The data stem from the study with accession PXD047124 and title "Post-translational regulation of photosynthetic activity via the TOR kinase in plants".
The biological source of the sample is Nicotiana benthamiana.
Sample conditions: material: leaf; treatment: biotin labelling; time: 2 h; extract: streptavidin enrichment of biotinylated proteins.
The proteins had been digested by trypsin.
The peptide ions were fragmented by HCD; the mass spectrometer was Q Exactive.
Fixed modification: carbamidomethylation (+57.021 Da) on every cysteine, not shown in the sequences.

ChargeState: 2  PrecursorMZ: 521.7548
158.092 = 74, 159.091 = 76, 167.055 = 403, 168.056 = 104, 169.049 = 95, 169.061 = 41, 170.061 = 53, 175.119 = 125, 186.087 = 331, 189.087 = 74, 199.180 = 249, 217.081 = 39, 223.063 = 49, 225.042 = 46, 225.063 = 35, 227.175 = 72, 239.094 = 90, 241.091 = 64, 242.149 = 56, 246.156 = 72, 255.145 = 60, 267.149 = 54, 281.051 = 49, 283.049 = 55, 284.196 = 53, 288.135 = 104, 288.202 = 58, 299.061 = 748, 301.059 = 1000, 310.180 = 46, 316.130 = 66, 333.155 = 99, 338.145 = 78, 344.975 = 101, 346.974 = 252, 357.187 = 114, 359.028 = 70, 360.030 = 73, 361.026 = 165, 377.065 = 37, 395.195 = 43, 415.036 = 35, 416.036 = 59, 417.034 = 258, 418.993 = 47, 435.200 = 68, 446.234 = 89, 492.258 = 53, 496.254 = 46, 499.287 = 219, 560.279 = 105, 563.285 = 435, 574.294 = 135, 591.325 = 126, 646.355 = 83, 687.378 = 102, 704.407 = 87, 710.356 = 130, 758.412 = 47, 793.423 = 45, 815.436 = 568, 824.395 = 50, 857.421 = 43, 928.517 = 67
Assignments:
395.195 y3
563.285 y5
710.356 y6
857.421 y7
186.087 b2
333.155 b3
499.287 y5-CH4SO
646.355 y6-CH4SO
793.423 y7-CH4SO
169.061 b2-NH3
316.130 b3-NH3
158.092 a2
Peptide call: ANFFPAM[+15.9949]TK (almost certain)
Chemical formula: C48H71N11O13S | Theoretical neutral mass: 1041.4954 Da | Explained intensity: 19% | Bond coverage: 4 of 8 | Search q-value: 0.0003 | Residues whose order the peaks leave open: A1-N2, P5-A6, M7-K9